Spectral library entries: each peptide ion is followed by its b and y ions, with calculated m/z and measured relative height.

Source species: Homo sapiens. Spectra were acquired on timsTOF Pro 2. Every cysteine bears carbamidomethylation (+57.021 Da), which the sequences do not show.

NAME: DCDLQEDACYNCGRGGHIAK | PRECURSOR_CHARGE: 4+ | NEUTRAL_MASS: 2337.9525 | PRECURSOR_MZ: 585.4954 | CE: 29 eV
mass|Intensity|ion
276.065|27|b2
331.234|2|y3
391.092|39|b3
468.293|19|y4
478.248|26|y9^2
504.176|28|b4
535.270|75|y10^2
616.801|100|y11^2
632.234|26|b5
696.817|60|y12^2
732.335|59|y13^2
761.277|5|b6
789.849|45|y14^2
795.458|9|y8
854.370|30|y15^2
876.304|20|b7
918.399|20|y16^2
947.341|12|b8
955.489|17|y9
1069.532|11|y10
1232.595|5|y11

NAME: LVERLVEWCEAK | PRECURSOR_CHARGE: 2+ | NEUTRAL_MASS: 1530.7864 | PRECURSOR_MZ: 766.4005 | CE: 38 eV
mass|Intensity|ion
218.150|50|y2
347.193|56|y3
507.223|50|y4
611.388|60|b5
693.302|55|y5
710.456|49|b6
822.345|39|y6
839.499|100|b7
1025.578|16|b8
1034.498|17|y8
1185.609|27|b9
1314.651|17|b10
1385.688|26|b11

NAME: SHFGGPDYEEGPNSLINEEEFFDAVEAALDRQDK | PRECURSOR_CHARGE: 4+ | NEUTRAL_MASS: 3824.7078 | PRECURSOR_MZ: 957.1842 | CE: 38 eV
mass|Intensity|ion
486.210|55|b5
694.281|65|b13^2
698.289|70|b7
737.797|30|b14^2
774.410|59|y6
794.339|44|b15^2
845.448|49|y7
861.353|17|b8
877.423|59|y15^2
941.945|74|y16^2
990.395|45|b9
1006.466|43|y17^2
1045.527|30|y9
1063.487|62|y18^2
1119.438|43|b10
1120.029|48|y19^2
1176.459|15|b11
1220.087|66|y21^2
1325.635|100|y23^2
1474.587|47|b14

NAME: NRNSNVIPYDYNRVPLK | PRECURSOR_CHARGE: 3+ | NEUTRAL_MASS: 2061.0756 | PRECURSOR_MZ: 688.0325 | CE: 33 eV
mass|Intensity|ion
260.197|29|y2
271.151|44|b2
293.638|66|b5^2
343.172|51|b6^2
357.250|20|y3
445.266|56|y7^2
448.241|50|b8^2
456.318|43|y4
472.226|31|b4
502.780|53|y8^2
586.269|67|b5
587.286|37|b10^2
612.419|19|y5
632.838|80|y10^2
685.338|97|b6
689.380|48|y11^2
726.462|19|y6
798.422|100|b7
803.890|33|b13^2
853.424|60|b14^2
889.525|44|y7
896.473|35|y15^2
958.492|36|b16^2
1004.552|39|y8
1167.616|22|y9
1173.565|19|b10
1264.668|72|y10

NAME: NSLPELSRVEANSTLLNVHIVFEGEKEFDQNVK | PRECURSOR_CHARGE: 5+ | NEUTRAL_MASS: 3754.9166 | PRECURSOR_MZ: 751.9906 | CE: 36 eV
mass|Intensity|ion
246.181|57|y2
315.166|100|b3
360.224|47|y3
412.219|37|b4
488.283|29|y4
568.783|54|y9^2
597.293|27|y10^2
603.310|59|y5
654.346|49|b6
661.815|14|y11^2
699.355|42|b13^2
735.349|32|y12^2
750.378|43|y6
784.883|43|y13^2
806.420|24|b15^2
841.425|16|y14^2
879.421|25|y7
909.955|43|y15^2
959.489|35|y16^2
1007.516|23|y8
1016.510|10|y17^2
1073.052|5|y18^2
1094.590|33|b20^2
1129.594|41|y19^2
1136.558|20|y9
1193.580|33|y10
1196.627|28|b11
1380.696|28|y24^2